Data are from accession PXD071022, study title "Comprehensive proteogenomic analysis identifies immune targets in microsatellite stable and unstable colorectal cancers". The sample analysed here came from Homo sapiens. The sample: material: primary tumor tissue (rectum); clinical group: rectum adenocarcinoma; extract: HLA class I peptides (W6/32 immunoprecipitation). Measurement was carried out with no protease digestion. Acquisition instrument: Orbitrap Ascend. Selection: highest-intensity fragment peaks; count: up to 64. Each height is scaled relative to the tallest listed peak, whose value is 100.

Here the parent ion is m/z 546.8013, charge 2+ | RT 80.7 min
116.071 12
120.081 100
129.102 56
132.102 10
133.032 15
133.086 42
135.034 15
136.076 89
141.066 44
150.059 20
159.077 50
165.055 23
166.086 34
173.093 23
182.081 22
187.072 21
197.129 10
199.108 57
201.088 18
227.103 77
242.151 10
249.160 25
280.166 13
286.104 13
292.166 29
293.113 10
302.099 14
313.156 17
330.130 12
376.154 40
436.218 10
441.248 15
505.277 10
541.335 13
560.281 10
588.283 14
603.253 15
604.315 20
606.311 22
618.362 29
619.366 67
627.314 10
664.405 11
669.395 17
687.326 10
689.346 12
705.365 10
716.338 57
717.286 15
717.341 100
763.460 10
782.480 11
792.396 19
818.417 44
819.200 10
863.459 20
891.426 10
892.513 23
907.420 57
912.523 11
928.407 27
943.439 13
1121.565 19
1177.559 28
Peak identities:
182.081 → y1
541.335 → b5
669.395 → b6
782.480 → b7
293.113 → y2-H2O
136.076 → immonium Y
Proposed sequence: KIDALQLEY
How sure: 80%
Probable co-eluting peptide: GEDSTYKFF, charge 2, m/z 547.25; its peaks: y1 166.086, b2 187.072, b3 302.099, y2 313.156, y3 441.248, y4 604.315, y5 705.365, y6 792.396, y7 907.420, b8 928.407